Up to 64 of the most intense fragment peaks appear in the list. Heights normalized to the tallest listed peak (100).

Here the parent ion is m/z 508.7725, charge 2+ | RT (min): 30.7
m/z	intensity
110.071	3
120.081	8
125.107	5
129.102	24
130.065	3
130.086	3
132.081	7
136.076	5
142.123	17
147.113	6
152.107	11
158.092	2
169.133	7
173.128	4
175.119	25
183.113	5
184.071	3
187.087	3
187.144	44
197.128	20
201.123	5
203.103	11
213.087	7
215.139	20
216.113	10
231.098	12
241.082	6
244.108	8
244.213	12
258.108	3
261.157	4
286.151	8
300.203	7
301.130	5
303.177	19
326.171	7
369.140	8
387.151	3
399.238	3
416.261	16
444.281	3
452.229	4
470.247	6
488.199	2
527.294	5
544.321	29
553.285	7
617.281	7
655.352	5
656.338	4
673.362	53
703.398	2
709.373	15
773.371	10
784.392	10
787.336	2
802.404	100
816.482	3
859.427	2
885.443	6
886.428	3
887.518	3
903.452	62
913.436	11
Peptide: LTEEQIQR - 99%
Modifications: none
Elemental formula: C42H73N13O16
Calculated monoisotopic mass: 1015.5298 Da
Mass error: +0.6 ppm
Matched intensity: 67%
Bonds covered: 7 of 7
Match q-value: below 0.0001
Protein match: Heat shock protein 70 family (EHI_001950, C4M5K9)
Position in protein: 521-528
Taxon: Entamoeba histolytica
Identified fragments: y1 175.119; y2 303.177; y3 416.261; y4 544.321; y5 673.362; y6 802.404; y7 903.452; y7(2+) 452.229; b2 215.139; y1-NH3 158.092; y2-NH3 286.151; y3-NH3 399.238; y4-NH3 527.294; y5-H2O 655.352; y5-NH3 656.338; y6-H2O 784.392; y7-H2O 885.443; y7-NH3 886.428; b2-H2O 197.128; b3-H2O 326.171; a2 187.144; internal TE-CO 203.103; internal TE-H2O 213.087; internal TE 231.098; internal EQ 258.108; internal EEQ-H2O 369.140; internal EEQ 387.151; internal TEEQ 488.199
Likely interfering peptide: GWGVM(+15.99)ASHR, charge 2, m/z 508.74; its peaks: b2 244.108; b3 301.130; y4 470.247; y5 617.281; y7 773.371

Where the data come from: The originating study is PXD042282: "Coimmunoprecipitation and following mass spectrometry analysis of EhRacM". organism=Entamoeba histolytica HM-1:IMSS. The sample: strain: HM-1:IMSS; material: trophozoites; genotype: empty vector (pEhEx-HA mock); treatment: DSP crosslinking; medium: BIS medium; extract: anti-HA co-immunoprecipitation eluate. Protease: trypsin. Instrument: Orbitrap Fusion Lumos.